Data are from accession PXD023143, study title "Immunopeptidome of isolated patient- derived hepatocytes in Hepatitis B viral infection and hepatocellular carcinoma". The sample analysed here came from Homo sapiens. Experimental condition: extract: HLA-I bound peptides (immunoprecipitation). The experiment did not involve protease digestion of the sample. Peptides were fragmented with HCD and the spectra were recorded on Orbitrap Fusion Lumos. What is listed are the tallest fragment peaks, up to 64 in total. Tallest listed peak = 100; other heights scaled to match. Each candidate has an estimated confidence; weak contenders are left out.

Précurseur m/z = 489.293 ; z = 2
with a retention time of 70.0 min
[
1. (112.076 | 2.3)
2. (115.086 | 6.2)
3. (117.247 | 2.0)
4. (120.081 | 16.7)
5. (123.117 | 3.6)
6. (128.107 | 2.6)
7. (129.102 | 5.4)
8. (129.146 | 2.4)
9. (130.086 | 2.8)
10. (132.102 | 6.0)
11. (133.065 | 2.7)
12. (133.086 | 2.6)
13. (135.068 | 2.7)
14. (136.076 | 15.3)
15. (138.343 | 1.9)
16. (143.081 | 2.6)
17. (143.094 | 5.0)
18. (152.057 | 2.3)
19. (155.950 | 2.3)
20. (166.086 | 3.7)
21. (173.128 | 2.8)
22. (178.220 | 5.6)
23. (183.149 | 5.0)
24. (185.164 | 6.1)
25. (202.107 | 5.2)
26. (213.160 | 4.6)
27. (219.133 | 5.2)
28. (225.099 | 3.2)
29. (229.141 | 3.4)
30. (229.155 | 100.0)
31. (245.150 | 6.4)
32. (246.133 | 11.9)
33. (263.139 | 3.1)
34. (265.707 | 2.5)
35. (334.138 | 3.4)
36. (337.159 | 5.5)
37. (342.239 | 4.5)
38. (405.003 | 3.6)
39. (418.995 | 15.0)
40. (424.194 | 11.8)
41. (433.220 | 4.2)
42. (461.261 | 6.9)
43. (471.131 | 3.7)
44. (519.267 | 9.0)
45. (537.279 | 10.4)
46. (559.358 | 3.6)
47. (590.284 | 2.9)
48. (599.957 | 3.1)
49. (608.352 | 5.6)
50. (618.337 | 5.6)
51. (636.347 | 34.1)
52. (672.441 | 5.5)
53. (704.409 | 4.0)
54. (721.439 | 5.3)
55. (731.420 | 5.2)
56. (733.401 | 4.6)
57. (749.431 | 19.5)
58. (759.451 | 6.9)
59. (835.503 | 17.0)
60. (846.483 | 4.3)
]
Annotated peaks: y1 at 132.102; y2 at 229.155; y3 at 342.239; b3 at 337.159; b4 at 424.194; b5 at 537.279; b6 at 636.347; b7 at 749.431; b8 at 846.483; b5-H2O at 519.267; b6-H2O at 618.337; b7-H2O at 731.420; a6 at 608.352; a7 at 721.439; IV-CO internal at 185.164; IV internal at 213.160; HS internal at 225.099
Putative peptide: AQHSIVLPL
Certainty: almost certain
Modified residues: none
Chemical formula: C45H76N12O12
Monoisotopic mass: 976.5706 Da
Backbone bonds with an ion: 6 of 8
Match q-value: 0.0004
Protein: Protein transport protein Sec31A (SEC31A, O94979)
Organism: Homo sapiens